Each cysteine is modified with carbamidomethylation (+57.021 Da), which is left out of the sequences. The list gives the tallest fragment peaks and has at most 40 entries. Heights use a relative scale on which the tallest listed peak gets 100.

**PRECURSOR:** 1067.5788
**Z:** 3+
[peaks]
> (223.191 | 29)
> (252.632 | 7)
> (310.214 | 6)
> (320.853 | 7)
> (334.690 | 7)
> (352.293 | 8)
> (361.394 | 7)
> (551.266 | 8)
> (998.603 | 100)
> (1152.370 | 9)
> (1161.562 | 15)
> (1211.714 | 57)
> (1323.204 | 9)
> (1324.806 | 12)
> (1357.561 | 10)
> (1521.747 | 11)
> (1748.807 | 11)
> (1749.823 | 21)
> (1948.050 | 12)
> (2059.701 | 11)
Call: IADMRPGGTYVMLDLDKIGGVPVIMNALLK
Confidence: about even
Measured neutral mass: 3199.715 Da
Peaks accounted for: y9+ at 998.603, b11+ at 1161.562, y12+ at 1211.714, y13+ at 1324.806, b16+ at 1748.807, b16+ isotope at 1749.823

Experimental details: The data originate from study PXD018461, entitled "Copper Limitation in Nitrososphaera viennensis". Sample: Nitrososphaera viennensis EN76. The study examines how the soil ammonia-oxidizing archaeon Nitrososphaera viennensis responds to copper limitation induced by the chelator TETA. Transcriptomics compared copper-limited and copper-replete cultures. Proteomics covered only two copper-limited cultures harvested on day 13, with no control proteomes. Sample details: strain: EN76; material: cells; treatment: copper limitation (TETA chelator); time: 13 days; extract: TRIzol protein extract. Proteolysis: trypsin. The mass spectrometer was Q Exactive Plus. Peaks come from MaxQuant's processed lists, in which most multiply charged fragments are given as 1+.